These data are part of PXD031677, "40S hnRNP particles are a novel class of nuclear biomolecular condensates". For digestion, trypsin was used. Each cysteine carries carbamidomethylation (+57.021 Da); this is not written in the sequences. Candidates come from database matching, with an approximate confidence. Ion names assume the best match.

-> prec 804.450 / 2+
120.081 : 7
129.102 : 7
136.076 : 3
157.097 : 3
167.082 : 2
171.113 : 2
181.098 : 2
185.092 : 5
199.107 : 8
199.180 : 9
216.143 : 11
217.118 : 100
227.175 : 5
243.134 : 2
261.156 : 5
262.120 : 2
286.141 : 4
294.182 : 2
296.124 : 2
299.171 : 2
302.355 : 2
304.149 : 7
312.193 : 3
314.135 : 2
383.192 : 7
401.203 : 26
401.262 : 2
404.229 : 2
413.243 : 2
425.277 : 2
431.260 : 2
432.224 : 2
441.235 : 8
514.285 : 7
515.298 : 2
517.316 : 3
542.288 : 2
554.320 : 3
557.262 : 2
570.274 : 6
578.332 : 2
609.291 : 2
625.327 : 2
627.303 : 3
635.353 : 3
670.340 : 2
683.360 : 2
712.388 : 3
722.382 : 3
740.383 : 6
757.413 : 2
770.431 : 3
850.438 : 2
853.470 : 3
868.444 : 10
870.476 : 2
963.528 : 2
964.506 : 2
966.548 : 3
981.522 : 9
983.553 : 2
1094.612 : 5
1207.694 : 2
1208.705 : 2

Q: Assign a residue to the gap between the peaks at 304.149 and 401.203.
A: gap=97.054; residue=proline (P); residue mass=97.053

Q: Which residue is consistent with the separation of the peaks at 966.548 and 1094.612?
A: A difference of 128.064 is observed; it matches glutamine (Q), residue mass 128.059.

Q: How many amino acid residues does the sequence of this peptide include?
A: It contains 15 residues.

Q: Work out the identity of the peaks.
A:
| m/z | ion |
|---|---|
| 217.12 | y2 |
| 304.15 | y3 |
| 401.20 | y4 |
| 514.29 | y5 |
| 227.18 | b2 |
| 425.28 | b4 |
| 853.47 | b8 |
| 966.55 | b9 |
| 1094.61 | b10 |
| 1207.69 | b11 |
| 199.11 | y2-H2O |
| 286.14 | y3-H2O |
| 383.19 | y4-H2O |
| 625.33 | y6-NH3 |
| 199.18 | a2 |
| 157.10 | int PS-CO |
| 167.08 | int PS-H2O |
| 171.11 | int GL |
| 185.09 | int PS |
| 243.13 | int LE |
| 294.18 | int IPT-H2O |
| 299.17 | int GLQ |
| 312.19 | int IPT |
| 441.24 | int PTLE |
| 570.27 | int PTLEE |
| 627.30 | int PTLEEG |
| 1208.71 | b11 13C |

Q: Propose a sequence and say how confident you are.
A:
#1 IIPTLEEGLQLPSPT [near certain]

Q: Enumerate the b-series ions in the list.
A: b2, b4, b8, b9, b10 and b11.

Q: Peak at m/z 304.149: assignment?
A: The peak at m/z 304.149 is the ion y3, which here means the last 3 residues (SPT), charge 1+.

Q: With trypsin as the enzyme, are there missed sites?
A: None.

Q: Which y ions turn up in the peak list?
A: y2, y3, y4 and y5.